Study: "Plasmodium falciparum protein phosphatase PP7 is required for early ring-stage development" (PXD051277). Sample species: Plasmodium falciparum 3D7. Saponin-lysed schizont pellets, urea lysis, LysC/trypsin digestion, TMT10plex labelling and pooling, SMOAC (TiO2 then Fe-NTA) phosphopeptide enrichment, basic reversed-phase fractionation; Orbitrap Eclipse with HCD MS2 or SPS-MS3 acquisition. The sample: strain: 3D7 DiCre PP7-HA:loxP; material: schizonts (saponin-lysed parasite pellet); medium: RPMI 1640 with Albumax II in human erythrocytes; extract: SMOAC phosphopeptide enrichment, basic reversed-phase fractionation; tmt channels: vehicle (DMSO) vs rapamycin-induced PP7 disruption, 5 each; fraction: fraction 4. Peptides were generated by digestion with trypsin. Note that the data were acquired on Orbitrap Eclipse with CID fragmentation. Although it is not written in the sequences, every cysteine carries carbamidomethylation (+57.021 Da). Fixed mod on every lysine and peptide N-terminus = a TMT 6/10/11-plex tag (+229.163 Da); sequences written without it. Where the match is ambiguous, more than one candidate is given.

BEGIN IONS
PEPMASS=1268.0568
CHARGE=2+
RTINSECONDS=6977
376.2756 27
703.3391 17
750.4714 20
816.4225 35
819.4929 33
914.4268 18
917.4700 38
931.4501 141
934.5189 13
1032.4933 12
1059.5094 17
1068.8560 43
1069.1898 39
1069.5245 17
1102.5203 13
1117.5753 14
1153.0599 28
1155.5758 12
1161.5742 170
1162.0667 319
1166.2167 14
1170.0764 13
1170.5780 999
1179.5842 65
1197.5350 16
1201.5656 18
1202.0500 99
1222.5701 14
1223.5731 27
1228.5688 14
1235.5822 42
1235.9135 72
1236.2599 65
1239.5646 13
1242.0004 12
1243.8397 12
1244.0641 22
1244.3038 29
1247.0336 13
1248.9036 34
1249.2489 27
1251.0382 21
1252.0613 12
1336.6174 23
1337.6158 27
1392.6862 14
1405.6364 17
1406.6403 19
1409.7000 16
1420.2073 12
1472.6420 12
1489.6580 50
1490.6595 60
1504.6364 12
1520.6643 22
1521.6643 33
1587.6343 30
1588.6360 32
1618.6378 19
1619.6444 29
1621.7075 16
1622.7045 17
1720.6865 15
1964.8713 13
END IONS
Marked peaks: 376.28 y1, 703.34 b4, 750.47 y4, 816.42 b5, 819.49 y5-H3PO4, 914.43 b6-NH3, 917.47 y5, 931.45 b6, 934.52 y6-H3PO4, 1032.49 y6, 1059.51 b7, 1222.57 b8, 1336.62 b9, 1337.62 b9+i, 1405.64 b10-H3PO4, 1406.64 b10-H3PO4+i, 1520.66 b11-H3PO4, 1521.66 b11-H3PO4+i, 1587.63 y10-NH3, 1588.64 y10-NH3+i, 1618.64 b11, 1619.64 b11+i, 1621.71 y11-H3PO4, 1622.70 y11-H3PO4+i
Best match: NNNMIDQYNS[Phospho]DS[Phospho]NFIK (prob. 99%)
Modifications: phosphorylation on S10 and phosphorylation on S12
Elemental formula: C96[13C]8H163N25[15N]2O40P2S
Share of listed intensity explained: 21%
Backbone bonds with an ion: 10 of 15
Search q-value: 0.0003
Measured neutral mass: 2534.099 Da